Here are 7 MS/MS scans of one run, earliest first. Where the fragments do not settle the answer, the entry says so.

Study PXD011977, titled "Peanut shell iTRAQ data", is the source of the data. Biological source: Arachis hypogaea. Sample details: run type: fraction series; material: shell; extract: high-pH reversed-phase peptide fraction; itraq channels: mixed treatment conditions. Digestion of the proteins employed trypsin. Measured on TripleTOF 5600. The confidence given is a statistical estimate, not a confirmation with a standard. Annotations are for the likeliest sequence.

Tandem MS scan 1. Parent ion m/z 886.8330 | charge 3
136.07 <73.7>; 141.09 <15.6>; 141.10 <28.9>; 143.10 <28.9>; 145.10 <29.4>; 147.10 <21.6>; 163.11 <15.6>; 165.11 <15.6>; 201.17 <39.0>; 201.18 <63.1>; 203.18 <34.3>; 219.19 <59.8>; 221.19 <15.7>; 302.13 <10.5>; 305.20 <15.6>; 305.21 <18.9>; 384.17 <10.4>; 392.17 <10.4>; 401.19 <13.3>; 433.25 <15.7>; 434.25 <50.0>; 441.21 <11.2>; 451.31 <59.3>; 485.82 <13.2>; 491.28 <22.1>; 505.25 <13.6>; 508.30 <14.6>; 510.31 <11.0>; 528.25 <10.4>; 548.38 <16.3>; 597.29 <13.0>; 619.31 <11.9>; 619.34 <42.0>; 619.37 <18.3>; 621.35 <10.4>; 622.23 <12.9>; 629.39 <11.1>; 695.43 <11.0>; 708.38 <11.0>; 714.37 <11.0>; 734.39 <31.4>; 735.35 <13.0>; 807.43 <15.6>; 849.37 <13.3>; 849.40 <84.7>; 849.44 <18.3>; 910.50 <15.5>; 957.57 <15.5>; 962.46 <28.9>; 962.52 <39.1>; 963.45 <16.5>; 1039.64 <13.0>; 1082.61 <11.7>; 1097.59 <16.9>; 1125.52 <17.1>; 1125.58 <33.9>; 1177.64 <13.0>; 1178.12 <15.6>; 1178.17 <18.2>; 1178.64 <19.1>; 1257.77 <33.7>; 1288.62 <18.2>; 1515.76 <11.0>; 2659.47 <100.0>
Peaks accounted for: 451.31 y1+ +K(itraq8), 485.82 y3++ +SK(itraq8), 1257.77 y6+ +TGE, 629.39 y6++, 434.25 b1+ +(itraq8)-E, 491.28 b2+ +G, 619.34 b3+ +Q, 849.40 b5+ +N(deam)D, 962.46 b6+ +I, 1125.52 b7+ +Y, 1288.62 b8+ +Y, 305.21 intact tag
Call: (itraq8)-EGQN(deam)DIYYITGESK(itraq8)K(itraq8) - 95%
Precursor mass error: +17.1 ppm
Bond coverage: 10 of 14
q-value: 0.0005
Precursor neutral mass: 2657.477 Da

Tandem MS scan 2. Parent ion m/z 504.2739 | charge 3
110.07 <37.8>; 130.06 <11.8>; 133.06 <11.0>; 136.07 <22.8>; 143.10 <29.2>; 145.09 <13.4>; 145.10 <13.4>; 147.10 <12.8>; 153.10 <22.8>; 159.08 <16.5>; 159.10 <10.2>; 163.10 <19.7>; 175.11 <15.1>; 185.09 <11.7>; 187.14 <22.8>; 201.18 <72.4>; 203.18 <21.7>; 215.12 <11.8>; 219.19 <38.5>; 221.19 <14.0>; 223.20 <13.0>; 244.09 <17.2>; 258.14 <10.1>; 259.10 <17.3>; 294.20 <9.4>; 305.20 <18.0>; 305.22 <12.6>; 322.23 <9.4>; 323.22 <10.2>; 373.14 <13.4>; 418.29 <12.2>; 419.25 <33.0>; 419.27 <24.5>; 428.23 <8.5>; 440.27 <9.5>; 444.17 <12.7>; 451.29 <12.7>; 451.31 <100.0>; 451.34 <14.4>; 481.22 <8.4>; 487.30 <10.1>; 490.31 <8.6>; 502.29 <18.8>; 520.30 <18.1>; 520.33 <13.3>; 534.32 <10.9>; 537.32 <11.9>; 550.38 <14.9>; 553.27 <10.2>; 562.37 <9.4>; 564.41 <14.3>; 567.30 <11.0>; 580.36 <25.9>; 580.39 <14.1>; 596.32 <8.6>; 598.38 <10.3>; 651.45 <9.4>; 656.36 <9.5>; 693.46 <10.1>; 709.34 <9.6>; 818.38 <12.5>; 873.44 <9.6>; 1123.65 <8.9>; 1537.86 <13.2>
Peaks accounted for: 451.31 y1+ +K(itraq8), 580.36 y2+ +E, 693.46 y3+ +L, 534.32 y6++ +INF, 244.09 b2+ +DQ, 373.14 b3+ +E, 444.17 b4+ +A, 818.38 b7+ +INF
Call: DQEAINFLEK(itraq8) - 99%
Precursor mass error: +1.1 ppm
Bond coverage: 6 of 9
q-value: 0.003
Protein's organism: Arachis hypogaea
Precursor neutral mass: 1509.800 Da

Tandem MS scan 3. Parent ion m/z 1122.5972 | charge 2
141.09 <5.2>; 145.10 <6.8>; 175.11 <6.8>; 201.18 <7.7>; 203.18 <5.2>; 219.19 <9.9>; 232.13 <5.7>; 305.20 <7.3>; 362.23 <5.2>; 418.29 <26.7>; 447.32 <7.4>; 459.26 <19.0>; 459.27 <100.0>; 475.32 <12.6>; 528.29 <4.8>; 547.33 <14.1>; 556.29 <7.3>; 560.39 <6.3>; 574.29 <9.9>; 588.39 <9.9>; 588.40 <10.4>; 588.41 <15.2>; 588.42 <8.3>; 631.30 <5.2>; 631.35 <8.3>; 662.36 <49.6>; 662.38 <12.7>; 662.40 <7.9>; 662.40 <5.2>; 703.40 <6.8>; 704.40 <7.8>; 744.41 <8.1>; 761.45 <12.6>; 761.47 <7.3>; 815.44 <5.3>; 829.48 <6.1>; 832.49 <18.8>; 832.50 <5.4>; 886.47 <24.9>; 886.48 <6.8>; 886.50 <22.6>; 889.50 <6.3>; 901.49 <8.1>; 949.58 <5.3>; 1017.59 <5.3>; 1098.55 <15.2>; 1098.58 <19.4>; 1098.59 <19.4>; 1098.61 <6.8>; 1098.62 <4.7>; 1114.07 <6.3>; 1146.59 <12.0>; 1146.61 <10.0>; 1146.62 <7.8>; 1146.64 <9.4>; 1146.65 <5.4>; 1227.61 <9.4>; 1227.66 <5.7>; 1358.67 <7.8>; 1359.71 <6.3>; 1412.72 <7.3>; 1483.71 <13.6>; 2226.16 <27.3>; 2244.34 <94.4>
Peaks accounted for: 459.27 y5+, 574.29 y6+ +N(deam), 631.30 y7+ +G, 744.41 y8+ +L, 815.44 y9+ +A, 886.48 y10+ +A, 1098.55 y12+ +PD, 1227.61 y13+ +E, 1483.71 y16+ +AGQ, 418.29 b1+ +(itraq8)-L, 547.33 b2+ +E, 662.36 b3+ +D, 761.45 b4+ +V, 832.49 b5+ +A, 889.50 b6+ +G, 1146.59 b8+ +QE, 1358.67 b10+ +PD, 1114.07 prec-NH3++
Call: (itraq8)-LEDVAGQEPDAALGN(deam)GGLGR - 99%
Precursor mass error: +20.6 ppm
Bond coverage: 14 of 19
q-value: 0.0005
Precursor neutral mass: 2243.180 Da

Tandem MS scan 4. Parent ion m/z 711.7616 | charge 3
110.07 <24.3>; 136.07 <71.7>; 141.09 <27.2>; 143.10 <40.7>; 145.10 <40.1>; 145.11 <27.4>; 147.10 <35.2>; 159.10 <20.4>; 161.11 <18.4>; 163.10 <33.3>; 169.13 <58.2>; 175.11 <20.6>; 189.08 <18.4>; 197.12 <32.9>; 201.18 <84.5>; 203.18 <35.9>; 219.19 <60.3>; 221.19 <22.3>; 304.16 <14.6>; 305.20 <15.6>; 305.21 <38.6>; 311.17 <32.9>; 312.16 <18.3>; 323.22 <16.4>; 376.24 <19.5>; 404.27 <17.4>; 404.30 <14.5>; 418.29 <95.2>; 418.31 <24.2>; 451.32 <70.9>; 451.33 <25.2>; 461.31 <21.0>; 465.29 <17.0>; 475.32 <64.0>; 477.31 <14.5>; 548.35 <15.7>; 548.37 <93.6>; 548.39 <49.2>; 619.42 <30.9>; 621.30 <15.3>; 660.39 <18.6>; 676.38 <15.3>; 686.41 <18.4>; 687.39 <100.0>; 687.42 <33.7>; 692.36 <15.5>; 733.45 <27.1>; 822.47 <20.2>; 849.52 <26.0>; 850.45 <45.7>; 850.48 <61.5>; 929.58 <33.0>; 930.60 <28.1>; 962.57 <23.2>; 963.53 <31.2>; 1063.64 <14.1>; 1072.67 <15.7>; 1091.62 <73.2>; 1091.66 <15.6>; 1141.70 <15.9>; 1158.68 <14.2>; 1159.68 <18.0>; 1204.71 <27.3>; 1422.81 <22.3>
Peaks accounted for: 451.32 y1+ +K(itraq8), 548.37 y2+ +P, 619.42 y3+ +A, 733.45 y4+ +N, 929.58 y6+ +PV, 465.29 y6++, 418.29 b1+ +(itraq8)-L, 475.32 b2+ +G, 687.39 b4+ +PN(deam), 850.45 b5+ +Y, 963.53 b6+ +L, 1091.62 b7+ +Q, 1204.71 b8+ +L, 822.47 a5+
Call: (itraq8)-LGPN(deam)YLQLPVNAPK(itraq8) - 95%
Precursor mass error: +8.2 ppm
Bond coverage: 11 of 13
Precursor neutral mass: 2132.263 Da

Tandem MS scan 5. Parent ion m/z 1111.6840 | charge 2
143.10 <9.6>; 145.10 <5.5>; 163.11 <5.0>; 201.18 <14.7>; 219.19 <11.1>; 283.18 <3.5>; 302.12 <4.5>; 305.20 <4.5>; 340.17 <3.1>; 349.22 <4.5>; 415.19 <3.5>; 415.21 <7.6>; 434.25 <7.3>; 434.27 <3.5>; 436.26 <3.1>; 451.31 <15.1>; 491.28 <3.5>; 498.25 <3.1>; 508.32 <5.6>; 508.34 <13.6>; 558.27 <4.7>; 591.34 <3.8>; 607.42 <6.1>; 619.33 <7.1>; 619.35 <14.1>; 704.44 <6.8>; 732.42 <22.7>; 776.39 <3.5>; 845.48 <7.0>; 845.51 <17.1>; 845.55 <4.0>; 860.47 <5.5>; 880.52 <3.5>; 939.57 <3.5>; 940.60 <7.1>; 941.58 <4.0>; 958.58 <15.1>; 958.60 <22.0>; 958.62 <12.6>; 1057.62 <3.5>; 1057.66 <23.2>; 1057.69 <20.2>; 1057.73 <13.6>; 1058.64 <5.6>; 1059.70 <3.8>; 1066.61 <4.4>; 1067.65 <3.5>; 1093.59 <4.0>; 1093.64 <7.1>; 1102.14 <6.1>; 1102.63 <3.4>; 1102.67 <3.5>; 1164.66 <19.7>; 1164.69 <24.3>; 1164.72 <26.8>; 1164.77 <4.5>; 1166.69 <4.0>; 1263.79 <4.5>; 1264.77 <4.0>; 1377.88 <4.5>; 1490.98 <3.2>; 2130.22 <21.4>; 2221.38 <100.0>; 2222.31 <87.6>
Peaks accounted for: 451.31 y1+ +K(itraq8), 508.34 y2+ +G, 939.57 y6+, 1164.66 y8+ +PQ, 434.25 b1+ +(itraq8)-E, 491.28 b2+ +G, 619.33 b3+ +Q, 732.42 b4+ +I, 845.51 b5+ +L, 958.58 b6+ +L, 1057.66 b7+ +V, 1264.77 b9-H2O+, 591.34 a3+, 1102.14 prec-H2O++
Call: (itraq8)-EGQILLVPQNFAVGK(itraq8) picked at isotope +1 - 99%
Bond coverage: 10 of 14
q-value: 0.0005
Precursor neutral mass: 2221.353 Da (M+1 peak)

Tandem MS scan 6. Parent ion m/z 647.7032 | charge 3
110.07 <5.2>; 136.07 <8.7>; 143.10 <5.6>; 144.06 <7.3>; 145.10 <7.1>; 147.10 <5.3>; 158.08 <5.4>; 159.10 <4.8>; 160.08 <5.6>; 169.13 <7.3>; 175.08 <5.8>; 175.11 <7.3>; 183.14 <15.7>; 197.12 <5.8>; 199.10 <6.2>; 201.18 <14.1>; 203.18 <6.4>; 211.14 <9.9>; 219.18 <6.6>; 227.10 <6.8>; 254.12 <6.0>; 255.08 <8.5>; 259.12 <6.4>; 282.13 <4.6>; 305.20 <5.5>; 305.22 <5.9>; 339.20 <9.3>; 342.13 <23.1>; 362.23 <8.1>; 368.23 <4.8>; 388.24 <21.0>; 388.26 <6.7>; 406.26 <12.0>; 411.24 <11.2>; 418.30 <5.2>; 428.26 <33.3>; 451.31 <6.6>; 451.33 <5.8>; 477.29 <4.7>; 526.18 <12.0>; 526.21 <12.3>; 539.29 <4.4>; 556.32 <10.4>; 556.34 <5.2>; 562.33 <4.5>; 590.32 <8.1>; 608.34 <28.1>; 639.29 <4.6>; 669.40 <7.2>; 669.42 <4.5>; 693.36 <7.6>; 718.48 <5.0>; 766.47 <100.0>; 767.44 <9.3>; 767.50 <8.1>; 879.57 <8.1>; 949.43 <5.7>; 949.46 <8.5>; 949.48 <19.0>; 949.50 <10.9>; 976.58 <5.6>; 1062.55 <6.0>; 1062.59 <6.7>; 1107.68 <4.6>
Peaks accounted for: 428.26 y4+, 556.32 y5+ +Q, 669.40 y6+ +L, 766.47 y7+ +P, 406.26 b1+ +(itraq8)-T, 608.34 b2+ +W(ox), 949.46 b5+ +PED, 1062.55 b6+ +I, 411.24 y4-NH3+, 539.29 y5-NH3+, 590.32 b2-H2O+, 339.20 internal PLQ, 342.13 internal PED
Call: (itraq8)-TW(ox)PEDILPLQPVGR - 75%
Precursor neutral mass: 1940.088 Da

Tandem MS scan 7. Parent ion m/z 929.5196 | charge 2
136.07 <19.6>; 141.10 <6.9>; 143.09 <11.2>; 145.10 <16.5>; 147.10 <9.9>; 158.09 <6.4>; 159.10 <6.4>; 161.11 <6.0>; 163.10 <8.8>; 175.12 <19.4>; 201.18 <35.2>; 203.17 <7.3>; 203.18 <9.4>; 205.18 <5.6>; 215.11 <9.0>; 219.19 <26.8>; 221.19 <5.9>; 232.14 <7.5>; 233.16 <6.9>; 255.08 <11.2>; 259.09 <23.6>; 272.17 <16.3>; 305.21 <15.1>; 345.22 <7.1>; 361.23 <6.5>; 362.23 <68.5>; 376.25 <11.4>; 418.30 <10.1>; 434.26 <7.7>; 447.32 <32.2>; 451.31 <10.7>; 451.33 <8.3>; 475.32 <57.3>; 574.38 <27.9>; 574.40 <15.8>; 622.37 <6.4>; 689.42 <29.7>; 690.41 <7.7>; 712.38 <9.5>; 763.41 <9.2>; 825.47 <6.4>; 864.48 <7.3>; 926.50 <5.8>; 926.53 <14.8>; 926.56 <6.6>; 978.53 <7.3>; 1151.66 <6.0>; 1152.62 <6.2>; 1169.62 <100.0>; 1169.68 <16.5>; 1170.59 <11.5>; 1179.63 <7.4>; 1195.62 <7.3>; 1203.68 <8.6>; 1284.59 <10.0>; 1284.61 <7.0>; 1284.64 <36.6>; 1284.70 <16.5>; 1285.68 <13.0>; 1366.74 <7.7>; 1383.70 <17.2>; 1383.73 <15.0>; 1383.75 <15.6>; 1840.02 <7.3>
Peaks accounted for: 175.12 y1+ +R, 232.14 y2+ +G, 345.22 y3+ +I, 712.38 y6+ +GYF, 825.47 y7+ +L, 926.50 y8+ +T, 1284.61 y11+ +N(deam)NE, 1383.70 y12+ +V, 362.23 b1+ +(itraq8)-G, 475.32 b2+ +I, 574.38 b3+ +V, 689.42 b4+ +N(deam), 1366.74 b10+, 215.11 y2-NH3+, 447.32 a2+
Call: (itraq8)-GIVN(deam)NETLGYFIGR - 80% / (itraq8)-GIVNN(deam)ETLGYFIGR - 15%
Precursor neutral mass: 1857.025 Da